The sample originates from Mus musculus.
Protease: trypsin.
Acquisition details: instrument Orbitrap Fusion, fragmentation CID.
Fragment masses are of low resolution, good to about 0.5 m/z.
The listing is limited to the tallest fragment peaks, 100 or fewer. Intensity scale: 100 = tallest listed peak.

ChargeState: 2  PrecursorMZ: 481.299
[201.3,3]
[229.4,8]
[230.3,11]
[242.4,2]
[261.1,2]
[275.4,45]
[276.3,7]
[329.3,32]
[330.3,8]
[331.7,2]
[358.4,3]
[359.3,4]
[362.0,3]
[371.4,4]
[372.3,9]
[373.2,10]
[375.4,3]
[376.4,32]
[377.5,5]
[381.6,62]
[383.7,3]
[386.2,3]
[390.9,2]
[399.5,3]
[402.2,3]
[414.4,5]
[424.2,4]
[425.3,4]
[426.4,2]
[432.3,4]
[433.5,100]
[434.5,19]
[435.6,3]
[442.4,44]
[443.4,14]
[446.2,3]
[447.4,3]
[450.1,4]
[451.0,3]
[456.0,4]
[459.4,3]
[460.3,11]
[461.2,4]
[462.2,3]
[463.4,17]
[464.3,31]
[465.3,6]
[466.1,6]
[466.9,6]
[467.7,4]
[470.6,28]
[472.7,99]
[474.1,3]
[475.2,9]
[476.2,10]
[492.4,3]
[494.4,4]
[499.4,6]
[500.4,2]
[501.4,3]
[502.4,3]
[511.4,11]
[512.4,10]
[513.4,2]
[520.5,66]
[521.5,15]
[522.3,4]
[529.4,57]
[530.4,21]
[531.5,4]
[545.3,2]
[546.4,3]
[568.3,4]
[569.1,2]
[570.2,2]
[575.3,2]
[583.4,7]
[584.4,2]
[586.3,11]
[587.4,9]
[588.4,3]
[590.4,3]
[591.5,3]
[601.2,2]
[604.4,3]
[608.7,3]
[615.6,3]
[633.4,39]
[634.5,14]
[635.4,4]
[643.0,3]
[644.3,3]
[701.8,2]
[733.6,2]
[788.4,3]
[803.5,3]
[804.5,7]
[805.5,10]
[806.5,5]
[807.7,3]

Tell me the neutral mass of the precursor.
Applying (m/z − 1.00728) × 2 yields 960.583 Da.

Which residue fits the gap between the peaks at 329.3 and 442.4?
That is a gap of 113.1, so it matches leucine or isoleucine (L/I) (residue mass 113.1).

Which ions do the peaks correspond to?
376.4	y1 +K[TMT6plex]
433.5	y2 +G
520.5	y3 +S
633.4	y4 +L
381.6	y5(2+) +Q
201.3	b2 +SL
329.3	b3 +Q
442.4	b4 +L
529.4	b5 +S
586.3	b6 +G
615.6	y4-18
511.4	b5-18
472.7	p-18(2+)
377.5	y1 M+1
434.5	y2 M+1
443.4	b4 M+1
521.5	y3 M+1
530.4	b5 M+1
634.5	y4 M+1

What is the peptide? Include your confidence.
SLQLSGK[TMT6plex] - high

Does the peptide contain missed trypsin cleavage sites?
None.